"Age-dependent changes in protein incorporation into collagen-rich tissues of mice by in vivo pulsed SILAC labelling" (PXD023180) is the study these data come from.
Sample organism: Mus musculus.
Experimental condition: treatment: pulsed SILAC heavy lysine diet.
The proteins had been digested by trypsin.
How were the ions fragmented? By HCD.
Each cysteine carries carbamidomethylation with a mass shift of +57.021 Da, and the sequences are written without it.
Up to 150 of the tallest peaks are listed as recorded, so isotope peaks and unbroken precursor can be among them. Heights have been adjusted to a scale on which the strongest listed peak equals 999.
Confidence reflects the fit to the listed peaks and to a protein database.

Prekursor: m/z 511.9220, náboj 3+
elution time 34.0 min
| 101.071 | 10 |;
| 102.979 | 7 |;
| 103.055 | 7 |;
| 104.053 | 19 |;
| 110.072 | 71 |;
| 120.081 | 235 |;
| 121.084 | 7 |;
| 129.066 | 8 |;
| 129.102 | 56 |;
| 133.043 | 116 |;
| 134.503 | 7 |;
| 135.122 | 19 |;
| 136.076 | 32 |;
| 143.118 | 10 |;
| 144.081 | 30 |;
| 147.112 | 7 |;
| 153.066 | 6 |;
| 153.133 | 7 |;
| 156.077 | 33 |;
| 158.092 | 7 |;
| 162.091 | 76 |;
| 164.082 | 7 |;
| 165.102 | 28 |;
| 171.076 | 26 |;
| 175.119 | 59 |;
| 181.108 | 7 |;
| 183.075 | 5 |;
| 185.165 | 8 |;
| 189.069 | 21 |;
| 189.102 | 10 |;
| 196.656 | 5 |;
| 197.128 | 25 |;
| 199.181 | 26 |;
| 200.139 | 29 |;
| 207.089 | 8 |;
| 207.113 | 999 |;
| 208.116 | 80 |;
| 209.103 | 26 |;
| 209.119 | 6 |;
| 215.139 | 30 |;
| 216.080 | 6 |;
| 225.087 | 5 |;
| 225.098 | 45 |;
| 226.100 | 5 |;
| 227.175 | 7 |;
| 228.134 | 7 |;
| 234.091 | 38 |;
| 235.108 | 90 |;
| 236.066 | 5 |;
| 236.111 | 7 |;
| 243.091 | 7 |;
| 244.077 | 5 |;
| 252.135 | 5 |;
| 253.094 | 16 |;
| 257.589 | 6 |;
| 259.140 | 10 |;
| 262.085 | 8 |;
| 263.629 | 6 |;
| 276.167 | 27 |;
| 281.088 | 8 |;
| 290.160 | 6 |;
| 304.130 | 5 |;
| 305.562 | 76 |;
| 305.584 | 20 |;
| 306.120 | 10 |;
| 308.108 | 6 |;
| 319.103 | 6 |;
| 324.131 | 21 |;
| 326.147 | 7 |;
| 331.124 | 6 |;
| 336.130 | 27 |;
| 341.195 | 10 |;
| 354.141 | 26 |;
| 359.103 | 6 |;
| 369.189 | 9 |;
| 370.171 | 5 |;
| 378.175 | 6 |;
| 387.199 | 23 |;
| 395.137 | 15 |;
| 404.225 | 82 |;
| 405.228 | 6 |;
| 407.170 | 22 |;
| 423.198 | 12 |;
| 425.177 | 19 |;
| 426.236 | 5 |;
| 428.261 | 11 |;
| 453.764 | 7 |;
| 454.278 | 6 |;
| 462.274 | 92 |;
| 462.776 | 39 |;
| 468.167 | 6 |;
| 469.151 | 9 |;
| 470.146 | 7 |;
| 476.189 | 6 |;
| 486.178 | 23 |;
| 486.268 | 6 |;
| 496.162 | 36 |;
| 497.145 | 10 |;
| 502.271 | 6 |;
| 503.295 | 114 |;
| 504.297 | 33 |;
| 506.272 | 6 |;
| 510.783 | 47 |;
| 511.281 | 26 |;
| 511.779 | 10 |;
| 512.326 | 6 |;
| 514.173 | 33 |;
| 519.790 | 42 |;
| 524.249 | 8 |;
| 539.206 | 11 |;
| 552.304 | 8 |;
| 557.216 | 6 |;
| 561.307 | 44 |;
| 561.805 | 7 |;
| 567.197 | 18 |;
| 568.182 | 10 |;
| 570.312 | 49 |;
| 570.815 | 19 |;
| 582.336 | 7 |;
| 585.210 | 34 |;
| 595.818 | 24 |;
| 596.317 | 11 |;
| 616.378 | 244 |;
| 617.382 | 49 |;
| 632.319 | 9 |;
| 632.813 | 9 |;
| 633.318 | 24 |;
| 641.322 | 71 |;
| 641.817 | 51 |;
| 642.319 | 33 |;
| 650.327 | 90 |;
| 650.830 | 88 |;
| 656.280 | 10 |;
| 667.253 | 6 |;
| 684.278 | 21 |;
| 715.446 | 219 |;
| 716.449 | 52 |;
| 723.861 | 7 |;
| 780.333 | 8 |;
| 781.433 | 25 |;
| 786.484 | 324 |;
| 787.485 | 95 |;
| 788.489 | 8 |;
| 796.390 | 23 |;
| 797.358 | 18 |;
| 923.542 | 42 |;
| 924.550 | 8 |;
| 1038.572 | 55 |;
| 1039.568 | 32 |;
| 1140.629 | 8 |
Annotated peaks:
175.12 y1
276.17 y2
404.23 y3
503.30 y4
616.38 y5
715.45 y6
786.48 y7
923.54 y8
462.27 y8++
1038.57 y9
519.79 y9++
570.31 y10++
650.33 y11++
723.86 y12++
235.11 b2
395.14 b3
158.09 y1-NH3
259.14 y2-NH3
387.20 y3-NH3
486.27 y4-NH3
453.76 y8-NH3++
561.31 y10-H2O++
641.32 y11-H2O++
207.11 a2
181.11 internal-HA-CO
200.14 internal-VQ-CO
209.10 internal-HA
225.10 internal-DH-CO
228.13 internal-VQ
234.09 internal-CT-CO
244.08 internal-CT-H2O
253.09 internal-DH
262.09 internal-CT
308.11 internal-FC
324.13 internal-DHA
336.13 internal-TDH-H2O
354.14 internal-TDH
423.20 internal-DHAV
425.18 internal-TDHA
514.17 internal-CTDH
101.07 imm. Q
110.07 imm. H
120.08 imm. F
133.04 imm. C(cam)
121.08 imm. F M+1
208.12 a2 M+1
209.12 a2 M+2
226.10 internal-DH-CO M+1
236.11 b2 M+1
405.23 y3 M+1
462.78 y8++ M+1
504.30 y4 M+1
561.81 y10-H2O++ M+1
570.82 y10++ M+1
617.38 y5 M+1
650.83 y11++ M+1
716.45 y6 M+1
787.49 y7 M+1
788.49 y7 M+2
924.55 y8 M+1
1039.57 y9 M+1
Proposed sequence: SFCTDHAVLVQTR
Match confidence: firm
Modifications: only the fixed ones | Chemical formula: C65H104N20O21S | Calculated mass: 1532.7406 Da | Precursor mass error: +2.3 ppm | Share of listed intensity explained: 74% | Cleavages seen: 12 of 12 | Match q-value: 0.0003 | Taxon: Mus musculus | Precursor neutral mass: 1532.744 Da